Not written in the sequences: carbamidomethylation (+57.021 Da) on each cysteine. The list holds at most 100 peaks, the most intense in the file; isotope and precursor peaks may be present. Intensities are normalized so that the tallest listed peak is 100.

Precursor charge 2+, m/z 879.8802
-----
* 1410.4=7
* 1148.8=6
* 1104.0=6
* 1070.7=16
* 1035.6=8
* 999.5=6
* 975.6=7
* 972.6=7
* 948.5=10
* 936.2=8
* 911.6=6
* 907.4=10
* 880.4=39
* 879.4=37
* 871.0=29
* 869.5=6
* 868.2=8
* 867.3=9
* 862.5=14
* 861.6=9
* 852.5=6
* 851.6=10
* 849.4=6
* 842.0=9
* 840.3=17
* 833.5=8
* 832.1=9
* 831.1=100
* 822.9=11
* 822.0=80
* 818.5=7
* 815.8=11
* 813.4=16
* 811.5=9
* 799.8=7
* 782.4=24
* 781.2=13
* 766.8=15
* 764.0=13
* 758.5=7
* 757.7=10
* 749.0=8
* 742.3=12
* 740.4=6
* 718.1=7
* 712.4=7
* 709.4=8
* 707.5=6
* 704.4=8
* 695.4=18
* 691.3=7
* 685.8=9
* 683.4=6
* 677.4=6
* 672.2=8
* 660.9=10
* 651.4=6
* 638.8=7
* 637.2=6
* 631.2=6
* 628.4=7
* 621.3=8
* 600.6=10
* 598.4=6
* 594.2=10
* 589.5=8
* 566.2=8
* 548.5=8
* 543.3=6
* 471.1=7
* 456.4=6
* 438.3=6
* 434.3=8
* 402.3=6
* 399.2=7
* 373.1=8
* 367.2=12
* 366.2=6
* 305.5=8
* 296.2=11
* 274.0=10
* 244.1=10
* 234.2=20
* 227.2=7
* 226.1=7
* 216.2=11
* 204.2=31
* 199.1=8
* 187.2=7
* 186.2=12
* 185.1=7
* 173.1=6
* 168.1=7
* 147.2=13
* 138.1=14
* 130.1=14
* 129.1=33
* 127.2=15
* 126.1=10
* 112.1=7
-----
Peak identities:
831.1: precursor-H3PO4^2
129.1: y1-H2O
871.0: precursor-H2O^2
782.4: b8
234.2: y2
695.4: y7
766.8: y15^2 or y16-H3PO4^2
147.2: y1
367.2: b4-H2O
296.2: b3-H2O
216.2: y2-H2O
851.6: b9-H3PO4
434.3: y4
199.1: a2
227.2: b2
718.1: y15-H3PO4^2
438.3: b5-H2O
677.4: y7-H2O
852.5: b9-H3PO4 13C
1148.8: y11-H3PO4
456.4: b5
651.4: b7-H2O
Proposed peptide: EPSAAGRLS(ph)DSSSEASK
Certainty: 55%
Other contenders: EPSAAGRLSDSSS(ph)EASK (confidence 15%); EPSAAGRLSDS(ph)SSEASK (confidence 10%); EPS(ph)AAGRLSDSSSEASK (confidence 10%)
The site of the modification is ambiguous.
From protein: Sodium channel protein type 1 subunit alpha (SCN1A, P35498) | Neutral mass: 1757.746 Da

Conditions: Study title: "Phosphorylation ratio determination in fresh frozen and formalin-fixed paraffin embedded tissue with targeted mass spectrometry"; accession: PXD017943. The sample originates from Homo sapiens. Experimental condition: material: fresh frozen brain tissue; clinical group: normal brain. The spectra were recorded on Orbitrap Fusion Lumos. Fragment tolerance: 0.5 m/z.